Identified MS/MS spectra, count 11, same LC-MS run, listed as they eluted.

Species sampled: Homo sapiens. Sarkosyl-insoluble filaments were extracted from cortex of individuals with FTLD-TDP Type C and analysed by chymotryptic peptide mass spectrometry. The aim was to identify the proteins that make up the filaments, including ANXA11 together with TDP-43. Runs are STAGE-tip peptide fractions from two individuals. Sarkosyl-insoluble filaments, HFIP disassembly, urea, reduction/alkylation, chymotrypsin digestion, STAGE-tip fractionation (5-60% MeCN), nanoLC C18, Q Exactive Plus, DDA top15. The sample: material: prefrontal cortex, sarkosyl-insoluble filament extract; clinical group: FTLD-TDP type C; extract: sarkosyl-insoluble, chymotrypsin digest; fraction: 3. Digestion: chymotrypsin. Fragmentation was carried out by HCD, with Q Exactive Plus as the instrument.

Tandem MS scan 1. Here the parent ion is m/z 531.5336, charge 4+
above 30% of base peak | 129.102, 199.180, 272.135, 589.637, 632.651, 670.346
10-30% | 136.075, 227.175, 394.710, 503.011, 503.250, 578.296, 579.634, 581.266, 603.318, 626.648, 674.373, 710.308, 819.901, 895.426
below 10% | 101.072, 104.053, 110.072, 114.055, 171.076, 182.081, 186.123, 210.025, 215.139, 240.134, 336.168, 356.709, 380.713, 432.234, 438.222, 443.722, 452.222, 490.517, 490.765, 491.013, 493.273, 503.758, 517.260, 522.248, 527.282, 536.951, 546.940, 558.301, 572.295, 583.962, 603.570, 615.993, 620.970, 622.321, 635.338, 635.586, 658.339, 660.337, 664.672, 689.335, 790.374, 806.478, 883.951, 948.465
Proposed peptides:
1. LLEKSRIC[+57.0215]VQGKEERNY isolated at M+1 (99%)
Theoretical neutral mass: 2121.1001 Da | Source protein: Unconventional myosin-VI (MYO6, Q9UM54) | Organism: Homo sapiens
Annotated peaks: 101.072 imm Q; 136.075 imm Y; 182.081 y1; 186.123 int GK; 199.180 a2; 227.175 b2; 452.222 y3; 503.011 y16 4+; 546.940 y13 3+; 581.266 y4; 589.637 y14 3+; 632.651 y15 3+; 670.346 y16 3+; 689.335 y11-H2O 2+; 710.308 y5; 819.901 y13 2+; 883.951 y14 2+; 895.426 y7; 948.465 y15 2+

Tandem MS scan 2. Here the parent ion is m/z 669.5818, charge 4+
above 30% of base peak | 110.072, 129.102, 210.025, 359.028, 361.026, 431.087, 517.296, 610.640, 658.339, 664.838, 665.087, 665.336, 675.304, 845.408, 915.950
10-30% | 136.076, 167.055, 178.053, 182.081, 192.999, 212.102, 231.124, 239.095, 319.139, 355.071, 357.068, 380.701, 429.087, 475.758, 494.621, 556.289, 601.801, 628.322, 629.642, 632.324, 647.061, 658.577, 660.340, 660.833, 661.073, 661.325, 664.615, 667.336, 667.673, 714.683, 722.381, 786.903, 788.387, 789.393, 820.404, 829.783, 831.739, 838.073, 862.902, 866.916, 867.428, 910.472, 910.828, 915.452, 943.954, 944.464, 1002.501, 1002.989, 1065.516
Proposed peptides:
1. TNTRSDLGPC[+57.0215]EKIHDENLRKQY isolated at M+1 (99%)
Theoretical neutral mass: 2673.2929 Da | Source protein: Luc7-like protein 3 (LUC7L3, O95232) | Organism: Homo sapiens
Annotated peaks: 110.072 imm H; 136.076 imm Y; 182.081 y1; 475.758 y7 2+; 601.801 y9 2+; 610.640 y14 3+; 629.642 y15 3+; 658.339 y10 2+; 664.838 p-H2O 4+; 665.087 p-H2O 4+ M+1; 665.336 p-H2O 4+ M+2; 667.336 y16 3+; 667.673 y16 3+ M+1; 675.304 b6; 722.381 y11 2+; 786.903 y12 2+; 788.387 b7; 789.393 b7 M+1; 820.404 y20 3+; 831.739 b21 3+; 845.408 b8; 862.902 b15 2+; 866.916 y13 2+; 915.452 y14 2+; 915.950 y14 2+ M+1; 943.954 y15 2+; 944.464 y15 2+ M+1; 1065.516 y8

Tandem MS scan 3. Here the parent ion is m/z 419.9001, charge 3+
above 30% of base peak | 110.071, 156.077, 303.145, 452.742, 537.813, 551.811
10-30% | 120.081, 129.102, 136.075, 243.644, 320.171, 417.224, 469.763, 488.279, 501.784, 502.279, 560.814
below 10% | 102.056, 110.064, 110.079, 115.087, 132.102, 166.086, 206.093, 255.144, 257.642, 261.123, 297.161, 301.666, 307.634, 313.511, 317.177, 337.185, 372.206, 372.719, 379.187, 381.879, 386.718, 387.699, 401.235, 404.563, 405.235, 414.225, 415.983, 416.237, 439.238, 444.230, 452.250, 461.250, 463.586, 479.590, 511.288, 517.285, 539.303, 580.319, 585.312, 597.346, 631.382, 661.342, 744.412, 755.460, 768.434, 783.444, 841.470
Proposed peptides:
1. YRPPFSRVVH (99%)
Theoretical neutral mass: 1256.6778 Da | Precursor mass error: +0.5 ppm | Source protein: Myelin-oligodendrocyte glycoprotein (MOG, Q16653) | Organism: Homo sapiens
Annotated peaks: 110.071 imm H; 120.081 imm F; 136.075 imm Y; 156.077 y1; 255.144 y2; 257.642 b4 2+; 303.145 b2-NH3; 313.511 y8 3+; 320.171 b2; 414.225 p-NH3 3+; 417.224 b3; 444.230 b7-NH3 2+; 452.742 b7 2+; 461.250 y8-NH3 2+; 469.763 y8 2+; 502.279 b8 2+; 539.303 y9-NH3 2+; 551.811 b9 2+; 580.319 y5-NH3; 585.312 int PPFSR; 597.346 y5; 661.342 b5; 744.412 y6; 841.470 y7

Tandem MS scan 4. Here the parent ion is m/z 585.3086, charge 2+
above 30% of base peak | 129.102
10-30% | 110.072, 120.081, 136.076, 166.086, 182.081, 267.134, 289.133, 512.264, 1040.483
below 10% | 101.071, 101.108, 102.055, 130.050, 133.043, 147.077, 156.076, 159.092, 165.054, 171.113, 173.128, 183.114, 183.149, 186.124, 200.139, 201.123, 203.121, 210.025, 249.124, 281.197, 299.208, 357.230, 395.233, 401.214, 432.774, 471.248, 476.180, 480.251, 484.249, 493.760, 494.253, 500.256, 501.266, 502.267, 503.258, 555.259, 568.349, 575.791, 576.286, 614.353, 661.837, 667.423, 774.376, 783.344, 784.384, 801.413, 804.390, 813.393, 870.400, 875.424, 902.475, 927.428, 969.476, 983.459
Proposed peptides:
1. KAVSDIC[+57.0215]KTF isolated at M+1 (99%)
Theoretical neutral mass: 1167.5958 Da | Source protein: Fermitin family homolog 2 (FERMT2, Q96AC1) | Organism: Homo sapiens
Annotated peaks: 101.108 a1; 120.081 imm F; 133.043 imm C(cam); 166.086 y1; 183.114 b2-NH3; 200.139 b2; 249.124 y2-H2O; 267.134 y2; 281.197 b3-H2O; 299.208 b3; 395.233 y3; 476.180 int SDIC[+57.0215]; 501.266 b5; 502.267 b9 2+; 555.259 y4; 576.286 p-NH3 2+; 614.353 b6; 774.376 b7; 870.400 y7; 902.475 b8; 969.476 y8

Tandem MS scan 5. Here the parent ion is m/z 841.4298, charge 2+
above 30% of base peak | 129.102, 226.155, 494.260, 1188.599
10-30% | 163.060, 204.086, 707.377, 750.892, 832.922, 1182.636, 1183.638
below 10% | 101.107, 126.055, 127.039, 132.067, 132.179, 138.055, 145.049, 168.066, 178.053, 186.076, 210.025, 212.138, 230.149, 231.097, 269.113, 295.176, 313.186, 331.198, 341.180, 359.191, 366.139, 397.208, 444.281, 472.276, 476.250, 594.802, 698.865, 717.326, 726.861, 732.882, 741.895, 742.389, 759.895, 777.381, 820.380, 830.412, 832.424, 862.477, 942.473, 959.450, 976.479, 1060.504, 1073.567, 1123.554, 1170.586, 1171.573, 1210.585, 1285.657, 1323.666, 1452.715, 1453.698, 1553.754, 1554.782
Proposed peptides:
1. KTEISFRPNDPKSY (99%)
Theoretical neutral mass: 1680.8471 Da | Precursor mass error: -1.2 ppm | Source protein: Sodium/potassium-transporting ATPase subunit beta-1 (ATP1B1, P05026) | Organism: Homo sapiens
Annotated peaks: 101.107 a1; 212.138 b2-H2O; 226.155 int PK; 230.149 b2; 231.097 int TE; 269.113 y2; 295.176 int PKS-H2O; 313.186 int PKS; 331.198 a3; 341.180 b3-H2O; 359.191 b3; 397.208 y3; 444.281 a4; 472.276 b4; 476.250 y4-H2O; 494.260 y4; 594.802 b10 2+; 698.865 b12-NH3 2+; 707.377 b12 2+; 726.861 y12 2+; 750.892 b13 2+; 777.381 y13 2+; 820.380 y7; 832.424 p-H2O 2+; 832.922 p-NH3 2+; 862.477 b7; 959.450 y8-NH3; 976.479 y8; 1073.567 b9; 1123.554 y9; 1170.586 b10-H2O; 1171.573 b10-NH3; 1188.599 b10; 1210.585 y10; 1285.657 b11; 1323.666 y11; 1452.715 y12; 1553.754 y13

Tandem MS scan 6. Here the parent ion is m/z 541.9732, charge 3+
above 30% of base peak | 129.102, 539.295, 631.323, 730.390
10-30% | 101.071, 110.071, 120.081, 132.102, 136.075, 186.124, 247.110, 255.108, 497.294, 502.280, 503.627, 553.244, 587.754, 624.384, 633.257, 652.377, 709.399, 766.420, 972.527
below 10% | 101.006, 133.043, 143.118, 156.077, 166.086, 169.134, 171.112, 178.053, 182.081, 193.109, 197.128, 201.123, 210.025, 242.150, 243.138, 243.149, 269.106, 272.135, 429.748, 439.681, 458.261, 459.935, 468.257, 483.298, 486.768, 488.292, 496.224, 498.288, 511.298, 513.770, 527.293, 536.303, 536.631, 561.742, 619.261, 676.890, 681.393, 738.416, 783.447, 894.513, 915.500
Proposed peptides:
1. DRPVAIGGKVEVRPM (99%)
Theoretical neutral mass: 1622.8926 Da | Precursor mass error: +3.2 ppm | Source protein: Dihydrolipoyllysine-residue succinyltransferase component of 2-oxoglutarate dehydrogenase complex, mitochondrial (DLST, P36957) | Organism: Homo sapiens
Annotated peaks: 143.118 int VA-CO; 169.134 int PV-CO; 171.112 int VA; 186.124 int GK; 197.128 int PV; 242.150 int AIG; 247.110 y2; 255.108 b2-NH3; 272.135 b2; 429.748 y7 2+; 458.261 y8 2+; 468.257 b4; 486.768 y9 2+; 488.292 b10-H2O 2+; 497.294 b10 2+; 502.280 y4; 503.627 y14 3+; 511.298 a5; 539.295 b5; 624.384 a6; 631.323 y5; 652.377 b6; 676.890 y13 2+; 709.399 b7; 730.390 y6; 766.420 b8; 894.513 b9; 915.500 y8; 972.527 y9

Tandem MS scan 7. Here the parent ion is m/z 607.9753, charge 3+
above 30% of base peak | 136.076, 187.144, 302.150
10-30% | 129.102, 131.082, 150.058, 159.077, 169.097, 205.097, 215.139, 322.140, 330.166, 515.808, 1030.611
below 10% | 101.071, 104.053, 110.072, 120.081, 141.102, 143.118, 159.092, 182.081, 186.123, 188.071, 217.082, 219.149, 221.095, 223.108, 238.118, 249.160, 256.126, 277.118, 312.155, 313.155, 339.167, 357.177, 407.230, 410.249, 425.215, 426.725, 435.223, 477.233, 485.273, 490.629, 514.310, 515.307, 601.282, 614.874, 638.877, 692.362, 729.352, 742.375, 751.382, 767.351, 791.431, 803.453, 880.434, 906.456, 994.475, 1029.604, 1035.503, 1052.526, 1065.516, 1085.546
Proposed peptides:
1. SAYIKEVDEKPASTPW isolated at M+1 (99%)
Theoretical neutral mass: 1819.8992 Da | Source protein: Actin-related protein 2/3 complex subunit 1A (ARPC1A, Q92747) | Organism: Homo sapiens
Annotated peaks: 131.082 a2; 136.076 imm Y; 159.077 b2; 159.092 imm W; 205.097 y1; 302.150 y2; 322.140 b3; 357.177 int PAST; 407.230 a4; 435.223 b4; 692.362 b6; 751.382 b14-H2O 2+; 791.431 b7; 906.456 b8; 1035.503 b9

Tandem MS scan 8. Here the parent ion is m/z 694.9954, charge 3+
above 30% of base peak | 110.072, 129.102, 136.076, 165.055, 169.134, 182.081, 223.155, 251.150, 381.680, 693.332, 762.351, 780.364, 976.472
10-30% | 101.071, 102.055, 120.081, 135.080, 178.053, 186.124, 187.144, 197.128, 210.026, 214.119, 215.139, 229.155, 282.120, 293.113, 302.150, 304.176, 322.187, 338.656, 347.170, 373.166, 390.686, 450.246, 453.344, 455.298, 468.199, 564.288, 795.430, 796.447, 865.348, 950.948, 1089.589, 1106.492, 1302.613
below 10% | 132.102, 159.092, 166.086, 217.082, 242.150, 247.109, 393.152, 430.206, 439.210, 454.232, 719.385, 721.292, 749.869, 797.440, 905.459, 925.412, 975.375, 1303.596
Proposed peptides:
1. HIAQNESPVLQSGHWSEY isolated at M+1 (99%)
Theoretical neutral mass: 2080.9603 Da | Source protein: Serine/threonine-protein kinase TAO2 (TAOK2, Q9UL54) | Organism: Homo sapiens
Annotated peaks: 101.071 imm Q; 102.055 imm E; 110.072 imm H; 136.076 imm Y; 159.092 imm W; 169.134 int PV-CO; 182.081 y1; 197.128 int PV; 217.082 int ES; 223.155 a2; 242.150 int LQ; 251.150 b2; 282.120 int SGH; 293.113 y2-H2O; 304.176 b3-H2O; 322.187 b3; 338.656 b6-NH3 2+; 347.170 b6 2+; 381.680 b7-H2O 2+; 390.686 b7 2+; 430.206 b8-H2O 2+; 439.210 b8 2+; 450.246 b4; 468.199 int SGHW; 564.288 b5; 693.332 b6; 721.292 y5; 749.869 b14 2+; 762.351 b7-H2O; 780.364 b7; 865.348 y7; 950.948 b17 2+; 1106.492 y9; 1302.613 y11

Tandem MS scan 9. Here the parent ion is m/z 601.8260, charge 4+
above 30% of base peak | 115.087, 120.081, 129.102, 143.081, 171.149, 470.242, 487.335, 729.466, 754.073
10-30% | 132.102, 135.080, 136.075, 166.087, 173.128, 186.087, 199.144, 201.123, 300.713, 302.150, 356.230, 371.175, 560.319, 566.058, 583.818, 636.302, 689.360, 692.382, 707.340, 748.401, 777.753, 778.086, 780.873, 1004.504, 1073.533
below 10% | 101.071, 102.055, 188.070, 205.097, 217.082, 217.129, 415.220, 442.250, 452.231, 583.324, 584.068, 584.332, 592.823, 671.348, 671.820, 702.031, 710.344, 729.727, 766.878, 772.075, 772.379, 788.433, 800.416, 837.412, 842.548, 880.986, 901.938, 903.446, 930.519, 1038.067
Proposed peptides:
1. AAGQSQVKERNEDFIEIARKL isolated at M+2 (99%)
Theoretical neutral mass: 2401.2714 Da | Source protein: Synaptojanin-1 (SYNJ1, O43426) | Organism: Homo sapiens
Annotated peaks: 101.071 imm Q; 102.055 imm E; 115.087 a2; 120.081 imm F; 132.102 y1; 143.081 b2; 186.087 int GQ; 300.713 y5 2+; 356.230 y6-H2O 2+; 487.335 y4; 692.382 y17 3+; 707.340 b13 2+; 729.466 y6; 754.073 y19 3+; 777.753 y20 3+; 778.086 y20 3+ M+1; 780.873 b14 2+; 837.412 b15 2+; 842.548 y7; 880.986 y14 2+; 901.938 b16 2+; 930.519 y15 2+; 1038.067 y17 2+

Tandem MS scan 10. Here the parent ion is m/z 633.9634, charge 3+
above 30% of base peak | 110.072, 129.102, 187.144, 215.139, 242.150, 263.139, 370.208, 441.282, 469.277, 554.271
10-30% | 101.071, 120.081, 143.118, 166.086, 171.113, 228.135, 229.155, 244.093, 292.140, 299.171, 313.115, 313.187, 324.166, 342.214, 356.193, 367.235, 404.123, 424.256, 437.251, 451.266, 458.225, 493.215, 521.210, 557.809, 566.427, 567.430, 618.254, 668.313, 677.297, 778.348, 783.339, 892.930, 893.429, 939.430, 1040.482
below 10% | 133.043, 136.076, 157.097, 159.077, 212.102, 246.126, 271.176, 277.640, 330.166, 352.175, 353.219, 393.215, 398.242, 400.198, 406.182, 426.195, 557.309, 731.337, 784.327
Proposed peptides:
1. TLDQC[+57.0215]IQTGVDNPGHPF isolated at M+1 (99%)
Theoretical neutral mass: 1897.8629 Da
Annotated peaks: 101.071 imm Q; 110.072 imm H; 120.081 imm F; 133.043 imm C(cam); 166.086 y1; 187.144 a2; 215.139 b2; 263.139 y2; 277.640 y5 2+; 292.140 int PGH; 330.166 b3; 400.198 y3; 404.123 int DQC[+57.0215]; 406.182 int NPGH; 426.195 int VDNP; 458.225 b4; 554.271 y5; 618.254 b5; 668.313 y6; 731.337 b6; 783.339 y7; 939.430 y9; 1040.482 y10

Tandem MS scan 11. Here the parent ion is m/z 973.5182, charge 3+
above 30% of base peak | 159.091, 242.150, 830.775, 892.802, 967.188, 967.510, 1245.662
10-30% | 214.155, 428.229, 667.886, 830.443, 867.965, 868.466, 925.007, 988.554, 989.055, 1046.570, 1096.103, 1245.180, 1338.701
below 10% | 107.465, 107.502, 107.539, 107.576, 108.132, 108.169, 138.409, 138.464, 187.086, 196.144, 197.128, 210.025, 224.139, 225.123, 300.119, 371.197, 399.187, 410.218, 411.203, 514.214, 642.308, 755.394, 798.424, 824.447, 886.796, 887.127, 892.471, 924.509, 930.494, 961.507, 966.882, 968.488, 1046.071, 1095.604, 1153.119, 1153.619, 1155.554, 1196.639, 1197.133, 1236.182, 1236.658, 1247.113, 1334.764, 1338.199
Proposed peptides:
1. QLWPSDVDKLSPTDNLPRGSRAHITL isolated at M+2 (90%)
Theoretical neutral mass: 2915.5254 Da | Source protein: 2',3'-cyclic-nucleotide 3'-phosphodiesterase (CNP, P09543) | Organism: Homo sapiens
Annotated peaks: 159.091 imm W; 214.155 a2; 224.139 b2-H2O; 225.123 b2-NH3; 242.150 b2; 300.119 int PSD; 399.187 int PSDV; 410.218 b3-H2O; 411.203 b3-NH3; 428.229 b3; 514.214 int PSDVD; 642.308 int PSDVDK; 667.886 y12 2+; 824.447 y15 2+; 830.443 y23 3+; 830.775 y23 3+ M+1; 867.965 y16 2+; 868.466 y16 2+ M+1; 892.471 y24 3+; 892.802 y24 3+ M+1; 924.509 y17 2+; 925.007 y17 2+ M+1; 988.554 y18 2+; 989.055 y18 2+ M+1; 1046.071 y19 2+; 1046.570 y19 2+ M+1; 1095.604 y20 2+; 1096.103 y20 2+ M+1; 1153.119 y21 2+; 1153.619 y21 2+ M+1; 1196.639 y22 2+; 1197.133 y22 2+ M+1; 1334.764 y12; 1338.199 y24 2+; 1338.701 y24 2+ M+1